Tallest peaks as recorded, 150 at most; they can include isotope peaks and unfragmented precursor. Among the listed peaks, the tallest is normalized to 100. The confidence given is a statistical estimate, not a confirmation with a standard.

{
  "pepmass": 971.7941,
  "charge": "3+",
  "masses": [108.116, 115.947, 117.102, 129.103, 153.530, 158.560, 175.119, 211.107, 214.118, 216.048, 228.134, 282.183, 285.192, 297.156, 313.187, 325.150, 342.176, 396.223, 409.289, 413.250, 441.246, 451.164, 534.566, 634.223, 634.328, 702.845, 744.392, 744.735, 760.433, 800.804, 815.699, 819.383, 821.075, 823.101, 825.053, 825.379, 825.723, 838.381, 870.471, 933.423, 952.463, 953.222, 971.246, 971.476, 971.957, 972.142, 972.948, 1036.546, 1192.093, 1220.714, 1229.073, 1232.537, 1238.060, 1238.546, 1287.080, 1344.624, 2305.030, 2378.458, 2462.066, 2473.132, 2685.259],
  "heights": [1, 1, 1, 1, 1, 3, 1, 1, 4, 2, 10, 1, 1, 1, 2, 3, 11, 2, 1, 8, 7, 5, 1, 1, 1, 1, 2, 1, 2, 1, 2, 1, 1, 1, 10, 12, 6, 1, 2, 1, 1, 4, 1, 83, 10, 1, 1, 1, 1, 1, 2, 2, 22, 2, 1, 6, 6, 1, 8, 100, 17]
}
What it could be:
1. VQGGVPAGSDEYEDEC[Carbamidomethyl]PHLIALSSLNR - 90%
Modified residues: carbamidomethylation on C16
Theoretical neutral mass: 2912.3611 Da
Matched intensity: 40%
Protein: Serine/threonine-protein kinase RIO2 (RIOK2, Q9BVS4)
Taxon: Homo sapiens
Precursor neutral mass: 2912.360 Da
Order taken from the database: V1-Q2, P6-A7, G8-C16, P17-I20, A21-N26
Fragment ions: y(1) at 175.119, b(2)-17 at 211.107, internal GGV at 214.118, b(2) at 228.134, b(4)-17 at 325.150, b(4) at 342.176, a(5) at 413.250, b(5) at 441.246, y(7) at 760.433, y(11) at 1220.714, y(20) at 2305.030, y(22) at 2473.132

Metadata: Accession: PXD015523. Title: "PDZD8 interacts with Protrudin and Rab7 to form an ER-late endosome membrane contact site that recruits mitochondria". Organism(s): Homo sapiens. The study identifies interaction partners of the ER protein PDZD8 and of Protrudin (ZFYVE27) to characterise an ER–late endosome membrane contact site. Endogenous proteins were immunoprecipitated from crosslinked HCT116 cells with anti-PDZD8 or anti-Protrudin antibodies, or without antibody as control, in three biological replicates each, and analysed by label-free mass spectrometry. Conditions of this sample: strain: HCT116; material: cells; treatment: DSP crosslinking; extract: immunoprecipitation, on-bead tryptic digest. Protease for the digest: trypsin. Instrument used: Q Exactive Plus. Note that fragments of known charge are reported as if singly charged.